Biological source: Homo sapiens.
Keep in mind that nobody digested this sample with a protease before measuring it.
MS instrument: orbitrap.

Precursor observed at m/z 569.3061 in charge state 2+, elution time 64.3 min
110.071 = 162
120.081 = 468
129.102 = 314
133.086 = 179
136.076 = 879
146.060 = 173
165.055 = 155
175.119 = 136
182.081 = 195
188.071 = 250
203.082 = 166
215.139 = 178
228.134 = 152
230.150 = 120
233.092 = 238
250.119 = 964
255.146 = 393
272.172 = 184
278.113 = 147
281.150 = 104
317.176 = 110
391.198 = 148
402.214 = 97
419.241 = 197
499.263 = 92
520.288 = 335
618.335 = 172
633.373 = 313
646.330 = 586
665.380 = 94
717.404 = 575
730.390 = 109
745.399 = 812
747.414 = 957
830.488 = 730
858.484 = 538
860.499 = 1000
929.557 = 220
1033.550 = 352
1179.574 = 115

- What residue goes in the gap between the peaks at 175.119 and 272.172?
  A gap of 97.053 fits proline (P), residue mass 97.053.

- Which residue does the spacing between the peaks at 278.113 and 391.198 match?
  A difference of 113.085 is observed; it matches leucine or isoleucine (L/I), residue mass 113.084.

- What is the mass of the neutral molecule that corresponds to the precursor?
  Multiplying (m/z − 1.00728) by 2 gives a neutral mass of 1136.598 Da.

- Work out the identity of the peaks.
  F immonium: 120.081
Y immonium: 136.076
y1: 175.119
internal LT: 215.139
internal LN: 228.134
a2: 250.119
y2-NH3: 255.146
y2: 272.172
b2: 278.113
b3: 391.198
y3-NH3: 402.214
y3: 419.241
y4: 520.288
y5: 633.373
y6-NH3: 730.390
y6: 747.414
y7: 860.499

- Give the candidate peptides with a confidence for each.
  1. NYLNLTFPR | 99%

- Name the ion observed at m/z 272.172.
  The ion y2 gives the peak at m/z 272.172; it corresponds to the last 2 residues (PR), charge 1+.